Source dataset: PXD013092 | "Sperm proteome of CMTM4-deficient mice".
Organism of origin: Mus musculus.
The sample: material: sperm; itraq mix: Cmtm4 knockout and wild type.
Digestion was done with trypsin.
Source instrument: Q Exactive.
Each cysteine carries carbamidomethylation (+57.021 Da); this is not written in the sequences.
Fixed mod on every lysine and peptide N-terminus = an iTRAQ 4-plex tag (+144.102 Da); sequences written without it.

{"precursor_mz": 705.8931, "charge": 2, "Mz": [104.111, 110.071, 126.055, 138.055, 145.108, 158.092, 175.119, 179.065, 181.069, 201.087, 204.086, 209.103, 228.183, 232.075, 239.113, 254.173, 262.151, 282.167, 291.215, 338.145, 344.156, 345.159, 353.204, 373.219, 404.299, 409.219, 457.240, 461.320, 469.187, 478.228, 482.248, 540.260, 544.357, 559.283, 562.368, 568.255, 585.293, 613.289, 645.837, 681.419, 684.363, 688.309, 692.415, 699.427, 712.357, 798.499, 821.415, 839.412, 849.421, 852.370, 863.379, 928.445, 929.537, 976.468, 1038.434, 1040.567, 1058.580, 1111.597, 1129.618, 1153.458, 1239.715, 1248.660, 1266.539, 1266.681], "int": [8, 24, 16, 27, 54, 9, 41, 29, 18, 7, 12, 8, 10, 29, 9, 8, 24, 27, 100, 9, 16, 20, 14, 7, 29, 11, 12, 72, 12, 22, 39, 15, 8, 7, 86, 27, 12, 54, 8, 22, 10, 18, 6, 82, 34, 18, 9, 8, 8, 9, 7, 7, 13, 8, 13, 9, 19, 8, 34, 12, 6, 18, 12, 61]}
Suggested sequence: HAEMVHTGLK
Conf.: confident
Not ruled out: n/a
Molecular formula: C56[13C]6H103N17[15N]2O16S
Precursor mass error: +1.7 ppm
Share of listed intensity explained: 58%
Order not shown by the fragments: none
Marked peaks: y1 = 291.215 | y2 = 404.299 | y3 = 461.320 | y4 = 562.368 | y5 = 699.427 | y6 = 798.499 | y7 = 929.537 | y8 = 1058.580 | y9 = 1129.618 | b1 = 282.167 | b2 = 353.204 | b3 = 482.248 | b4 = 613.289 | b5 = 712.357 | b6 = 849.421 | y4-H2O = 544.357 | y5-H2O = 681.419 | y8-H2O = 1040.567 | y9-H2O = 1111.597 | a1 = 254.173 | a4 = 585.293 | a5 = 684.363 | internal AE = 201.087 | internal HT = 239.113 | internal HTGL = 409.219 | Imm-H = 110.071 | whole tag = 145.108